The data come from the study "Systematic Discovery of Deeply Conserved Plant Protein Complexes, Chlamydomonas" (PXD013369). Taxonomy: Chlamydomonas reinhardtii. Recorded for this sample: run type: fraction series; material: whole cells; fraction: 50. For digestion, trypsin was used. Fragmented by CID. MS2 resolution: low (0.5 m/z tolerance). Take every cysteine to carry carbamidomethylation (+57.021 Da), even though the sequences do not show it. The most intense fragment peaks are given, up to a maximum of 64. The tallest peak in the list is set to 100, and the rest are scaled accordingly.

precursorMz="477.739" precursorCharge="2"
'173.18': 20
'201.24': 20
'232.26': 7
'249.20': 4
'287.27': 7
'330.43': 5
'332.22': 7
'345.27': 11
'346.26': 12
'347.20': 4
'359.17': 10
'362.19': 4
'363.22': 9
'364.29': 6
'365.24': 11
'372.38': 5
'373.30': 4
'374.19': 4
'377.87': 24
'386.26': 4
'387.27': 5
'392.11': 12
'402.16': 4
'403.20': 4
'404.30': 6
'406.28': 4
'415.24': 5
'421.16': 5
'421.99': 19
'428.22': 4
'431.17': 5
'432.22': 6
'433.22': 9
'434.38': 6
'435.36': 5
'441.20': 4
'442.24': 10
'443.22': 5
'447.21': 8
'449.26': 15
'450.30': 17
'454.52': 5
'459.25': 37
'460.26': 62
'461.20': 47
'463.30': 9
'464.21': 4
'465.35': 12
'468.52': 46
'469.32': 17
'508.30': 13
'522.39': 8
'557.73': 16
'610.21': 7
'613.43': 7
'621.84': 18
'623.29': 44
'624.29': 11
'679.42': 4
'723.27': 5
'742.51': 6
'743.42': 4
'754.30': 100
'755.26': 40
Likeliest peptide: SLMDYLGR
Estimated probability: 99%
PTMs: none | Molecular formula: C41H67N11O13S | Share of listed intensity explained: 42% | Cleavages seen: 5 of 7 | Organism: Chlamydomonas reinhardtii | Measured neutral mass: 953.463 Da | Stretches of unproven order: S1-L2, G7-R8
Peak annotations:
'173.18': 20 = a2
'201.24': 20 = b2
'232.26': 7 = y2
'249.20': 4 = ?
'287.27': 7 = ?
'330.43': 5 = ?
'332.22': 7 = b3
'345.27': 11 = y3
'346.26': 12 = ?
'347.20': 4 = ?
'359.17': 10 = ?
'362.19': 4 = ?
'363.22': 9 = ?
'364.29': 6 = ?
'365.24': 11 = ?
'372.38': 5 = ?
'373.30': 4 = ?
'374.19': 4 = ?
'377.87': 24 = y6++
'386.26': 4 = ?
'387.27': 5 = ?
'392.11': 12 = ?
'402.16': 4 = ?
'403.20': 4 = ?
'404.30': 6 = ?
'406.28': 4 = ?
'415.24': 5 = ?
'421.16': 5 = ?
'421.99': 19 = ?
'428.22': 4 = ?
'431.17': 5 = ?
'432.22': 6 = ?
'433.22': 9 = ?
'434.38': 6 = ?
'435.36': 5 = ?
'441.20': 4 = ?
'442.24': 10 = ?
'443.22': 5 = ?
'447.21': 8 = b4
'449.26': 15 = ?
'450.30': 17 = ?
'454.52': 5 = ?
'459.25': 37 = ?
'460.26': 62 = ?
'461.20': 47 = ?
'463.30': 9 = ?
'464.21': 4 = ?
'465.35': 12 = ?
'468.52': 46 = p-H2O++
'469.32': 17 = ?
'508.30': 13 = y4
'522.39': 8 = ?
'557.73': 16 = ?
'610.21': 7 = b5
'613.43': 7 = ?
'621.84': 18 = ?
'623.29': 44 = y5
'624.29': 11 = y5 M+1
'679.42': 4 = ?
'723.27': 5 = b6
'742.51': 6 = ?
'743.42': 4 = ?
'754.30': 100 = y6
'755.26': 40 = y6 M+1